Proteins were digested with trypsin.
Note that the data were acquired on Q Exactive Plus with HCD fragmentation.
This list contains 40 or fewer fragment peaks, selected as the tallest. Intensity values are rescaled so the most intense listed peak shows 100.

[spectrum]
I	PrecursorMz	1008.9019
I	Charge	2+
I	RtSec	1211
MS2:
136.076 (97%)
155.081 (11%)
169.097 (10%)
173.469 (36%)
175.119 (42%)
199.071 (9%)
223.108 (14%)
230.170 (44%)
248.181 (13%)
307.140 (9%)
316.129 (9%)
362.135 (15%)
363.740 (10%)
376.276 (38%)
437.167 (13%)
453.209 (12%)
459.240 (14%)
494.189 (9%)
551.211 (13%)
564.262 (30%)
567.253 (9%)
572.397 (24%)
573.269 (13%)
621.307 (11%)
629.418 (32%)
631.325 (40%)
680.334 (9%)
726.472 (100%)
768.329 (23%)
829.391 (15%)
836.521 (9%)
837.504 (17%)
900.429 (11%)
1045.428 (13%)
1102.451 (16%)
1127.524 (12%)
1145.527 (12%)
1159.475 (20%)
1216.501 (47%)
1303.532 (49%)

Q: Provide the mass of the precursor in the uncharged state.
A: It is 2015.789 Da, since (m/z − 1.00728) × 2 gives that value.

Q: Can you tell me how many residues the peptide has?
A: 20 residues long.

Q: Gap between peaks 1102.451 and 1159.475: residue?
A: A gap of 57.024 fits glycine (G), residue mass 57.021.

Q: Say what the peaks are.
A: 136.076 Imm-Y, 175.119 y1+, 199.071 b2-H2O+, 362.135 b3-H2O+, 437.167 b4+, 453.209 y3+, 494.189 b5+, 551.211 b6+, 567.253 y4+, 768.329 y6+, 1045.428 y9+, 1102.451 y10+, 1159.475 y11+, 1216.501 y12+, 1303.532 y13+

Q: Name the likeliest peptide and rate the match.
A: (ac)-SSYGGGYSGGGGGYSNNYDR [99%]

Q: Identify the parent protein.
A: ATP-dependent RNA helicase DBP2 (DBP2, G0SFM2, Chaetomium thermophilum), residues 2 to 21.

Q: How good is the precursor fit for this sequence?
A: +0.5 ppm, based on a calculated m/z of 1008.9014.

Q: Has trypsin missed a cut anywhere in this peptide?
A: There are none.